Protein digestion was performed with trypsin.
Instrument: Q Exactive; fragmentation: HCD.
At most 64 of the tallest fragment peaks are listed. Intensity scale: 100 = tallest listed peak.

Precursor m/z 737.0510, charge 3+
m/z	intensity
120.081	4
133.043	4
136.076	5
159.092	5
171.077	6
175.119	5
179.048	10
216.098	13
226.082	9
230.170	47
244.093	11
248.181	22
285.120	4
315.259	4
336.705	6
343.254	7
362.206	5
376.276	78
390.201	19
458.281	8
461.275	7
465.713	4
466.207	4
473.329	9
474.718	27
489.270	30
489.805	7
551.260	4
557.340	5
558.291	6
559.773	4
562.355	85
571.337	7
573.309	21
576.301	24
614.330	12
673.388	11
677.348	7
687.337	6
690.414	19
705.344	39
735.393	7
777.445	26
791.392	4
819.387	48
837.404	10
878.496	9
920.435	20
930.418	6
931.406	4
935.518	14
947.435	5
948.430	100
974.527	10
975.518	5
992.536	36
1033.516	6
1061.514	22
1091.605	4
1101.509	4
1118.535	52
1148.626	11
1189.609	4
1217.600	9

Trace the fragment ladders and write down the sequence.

Neutral mass 2208.131 Da (precursor m/z 737.0510, 3+).

y series | from C-terminus | start H2O + H+ (19.018):
y1 376.276: +357.258 = K(+229.16)
y2 562.355: +186.079 = W
y3 690.414: +128.059 = Q
y4 777.445: +87.031 = S
y5 878.496: +101.051 = T
y6 935.518: +57.022 = G
y7 992.536: +57.018 = G
y8 1091.605: +99.069 = V
y9 1148.626: +57.021 = G
Beyond the last y ion, up to the whole peptide (MH+): 1060.51 = a gap, left open

b ladder, starting at 1.007 for a proton, read from the N-terminus:
b1 390.201: +389.194 = C(+57.02) with the terminal +229.16
b2 489.270: +99.069 = V
b3 576.301: +87.031 = S
b4 705.344: +129.043 = E
b5 819.387: +114.043 = N
b6 948.430: +129.043 = E
b7 1061.514: +113.084 = L/I
b8 1118.535: +57.021 = G
b9 1217.600: +99.065 = V

With a calculated mass of 2208.125 Da, (+229.16)-C(+57.02)VSENELGVGGTSQWK(+229.16) is the matched peptide. The masses do not tell L from I, so that choice is not read from the ladders.

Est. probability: 0.99
Explained peaks: 133.043 C(cam) immonium, 159.092 W immonium, 216.098 int. SQ, 226.082 int. EN-H2O, 230.170 tag ion, 244.093 int. EN, 362.206 a1, 376.276 y1, 390.201 b1, 461.275 a2, 489.270 b2, 558.291 b3-H2O, 562.355 y2, 576.301 b3, 673.388 y3-NH3, 677.348 a4, 687.337 b4-H2O, 690.414 y3, 705.344 b4, 777.445 y4, 791.392 a5, 819.387 b5, 878.496 y5, 920.435 a6, 930.418 b6-H2O, 931.406 b6-NH3, 935.518 y6, 948.430 b6, 974.527 y7-H2O, 975.518 y7-NH3, 992.536 y7, 1033.516 a7, 1061.514 b7, 1091.605 y8, 1101.509 b8-NH3, 1118.535 b8, 1148.626 y9, 1189.609 a9, 1217.600 b9